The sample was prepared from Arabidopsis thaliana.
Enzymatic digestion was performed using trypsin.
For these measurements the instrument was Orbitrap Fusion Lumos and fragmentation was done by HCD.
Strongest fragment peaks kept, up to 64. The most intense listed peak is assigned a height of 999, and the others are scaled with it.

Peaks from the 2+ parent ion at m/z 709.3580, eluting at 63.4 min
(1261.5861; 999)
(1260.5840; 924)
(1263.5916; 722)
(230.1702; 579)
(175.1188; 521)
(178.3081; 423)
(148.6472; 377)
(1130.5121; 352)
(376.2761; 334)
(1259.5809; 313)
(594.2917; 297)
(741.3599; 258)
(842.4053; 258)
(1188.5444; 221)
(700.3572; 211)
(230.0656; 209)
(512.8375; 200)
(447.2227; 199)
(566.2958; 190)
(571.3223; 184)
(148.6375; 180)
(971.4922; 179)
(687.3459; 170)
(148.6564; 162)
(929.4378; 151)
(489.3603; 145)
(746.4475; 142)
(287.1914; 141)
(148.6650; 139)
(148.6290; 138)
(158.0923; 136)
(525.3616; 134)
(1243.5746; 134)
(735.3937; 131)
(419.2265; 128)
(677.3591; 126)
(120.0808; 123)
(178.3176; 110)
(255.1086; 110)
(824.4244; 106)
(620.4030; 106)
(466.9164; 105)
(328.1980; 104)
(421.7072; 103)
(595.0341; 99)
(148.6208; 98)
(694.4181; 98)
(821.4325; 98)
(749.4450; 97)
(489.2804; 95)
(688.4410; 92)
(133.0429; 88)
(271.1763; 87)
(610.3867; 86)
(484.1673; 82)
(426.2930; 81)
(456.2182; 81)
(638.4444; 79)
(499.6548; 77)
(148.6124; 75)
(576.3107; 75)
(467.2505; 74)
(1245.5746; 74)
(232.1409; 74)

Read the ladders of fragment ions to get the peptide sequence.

Given a precursor m/z of 709.3580 and a charge of 2+, the neutral mass equals 1416.701 Da.

The y ladder begins at 19.018 (water plus a proton) and is read from the C-terminus:
y1 175.1188: +156.1010 = R
y 489.2804: +314.1616 = a stretch that the mass alone does not identify
y 576.3107: +87.0303 = S
y 677.3591: +101.0484 = T
y 824.4244: +147.0653 = F
y 971.4922: +147.0678 = F
Beyond the last y ion, up to the whole peptide (MH+): 446.22 = a gap that may be C(+57.02) + G, after taking off the terminal +229.16 (this step gives no order)

b series, read from the N-terminus, beginning at a proton (1.007):
b1 287.1914: +286.1841 = G with the terminal +229.16
b2 447.2227: +160.0313 = C(+57.02)
b3 594.2917: +147.0690 = F
b4 741.3599: +147.0682 = F
b5 842.4053: +101.0454 = T
b6 929.4378: +87.0325 = S
b 1130.5121: +201.0743 = a gap that may be N + S (this step gives no order)
Step from the final b ion to the whole peptide (MH+ - H2O): 269.19 = a gap that may be L/I + R (this step gives no order)

b 1130.5121 plus y 175.1188 differs from the neutral mass plus two protons by 113.09 = L/I

These steps get as far as (tmt)-GC(cam)FFTS[201.0743]LR, leaving the gaps open. L stands for leucine or isoleucine, which have the same mass.

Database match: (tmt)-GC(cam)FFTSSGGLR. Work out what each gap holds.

SGG accounts for the 201.0743 gap (calc. 201.075).
The peptide's calculated mass is 1416.702 Da.

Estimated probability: 99%
Assignments: 230.1702: whole tag | 175.1188: y1 | 1130.5121: b9 | 594.2917: b3 | 741.3599: b4 | 842.4053: b5 | 700.3572: precursor-H2O++ | 447.2227: b2 | 566.2958: a3 | 971.4922: y9 | 929.4378: b6 | 287.1914: b1 | 158.0923: y1-NH3 | 419.2265: a2 | 677.3591: y7 | 120.0808: Imm-F | 824.4244: y8 | 328.1980: y3-NH3 | 489.2804: y5 | 133.0429: Imm-C(cam) | 271.1763: y2-NH3 | 576.3107: y6